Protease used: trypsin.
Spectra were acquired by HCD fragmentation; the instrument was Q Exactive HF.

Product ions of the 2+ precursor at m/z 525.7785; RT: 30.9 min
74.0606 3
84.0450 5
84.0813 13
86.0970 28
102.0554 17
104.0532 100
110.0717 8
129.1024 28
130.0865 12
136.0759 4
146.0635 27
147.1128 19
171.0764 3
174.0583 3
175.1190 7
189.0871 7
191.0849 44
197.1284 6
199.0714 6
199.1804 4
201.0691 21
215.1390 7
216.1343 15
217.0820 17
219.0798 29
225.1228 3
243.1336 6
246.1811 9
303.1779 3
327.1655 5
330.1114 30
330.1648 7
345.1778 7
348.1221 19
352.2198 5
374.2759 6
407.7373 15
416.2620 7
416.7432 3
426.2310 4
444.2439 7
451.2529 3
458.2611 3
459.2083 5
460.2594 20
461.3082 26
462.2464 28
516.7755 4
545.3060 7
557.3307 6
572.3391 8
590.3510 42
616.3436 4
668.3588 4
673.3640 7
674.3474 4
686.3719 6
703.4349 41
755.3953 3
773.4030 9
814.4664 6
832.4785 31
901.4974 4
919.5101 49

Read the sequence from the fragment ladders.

Precursor m/z 525.7785, charge 2+, neutral mass 1049.542 Da.

Series: y; read from: C-terminus; start: water plus a proton (19.018):
y1 147.1128: +128.0950 = K
y2 246.1811: +99.0683 = V
y3 374.2759: +128.0948 = K
y4 461.3082: +87.0323 = S
y5 590.3510: +129.0428 = E
y6 703.4349: +113.0839 = L/I
y7 832.4785: +129.0436 = E
y8 919.5101: +87.0316 = S
From the final y ion to the full peptide (MH+): 131.04 = M

b ladder as read from the N-terminus, with a proton (1.007) as the base:
b2 219.0798: +218.0725 = a gap that fits A + M(+15.99), or M + S (order open)
b3 348.1221: +129.0423 = E

It matches MSEIESKVK, which is 1049.543 Da by calculation. Note that the steps do not separate L from I.

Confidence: 99%
Peak annotations: {"147.1128": "y1", "246.1811": "y2", "374.2759": "y3", "461.3082": "y4", "590.3510": "y5", "703.4349": "y6", "352.2198": "y6(2+)", "832.4785": "y7", "416.7432": "y7(2+)", "919.5101": "y8", "460.2594": "y8(2+)", "219.0798": "b2", "348.1221": "b3", "129.1024": "y1-H2O", "130.0865": "y1-NH3", "572.3391": "y5-H2O", "814.4664": "y7-H2O", "407.7373": "y7-H2O(2+)", "901.4974": "y8-H2O", "451.2529": "y8-H2O(2+)", "201.0691": "b2-H2O", "330.1114": "b3-H2O", "191.0849": "a2", "516.7755": "p-H2O(2+)", "189.0871": "SE-CO internal", "199.0714": "SE-H2O internal", "215.1390": "EI-CO internal", "216.1343": "SK internal", "217.0820": "SE internal", "225.1228": "EI-H2O internal", "243.1336": "EI internal", "327.1655": "ESK-H2O internal", "330.1648": "SEI internal", "345.1778": "ESK internal", "444.2439": "ESKV internal", "458.2611": "IESK internal", "459.2083": "SEIE internal", "84.0450": "imm(E-H2O)", "84.0813": "imm(K-NH3)", "86.0970": "imm(L/I)", "102.0554": "imm(E)", "104.0532": "imm(M)"}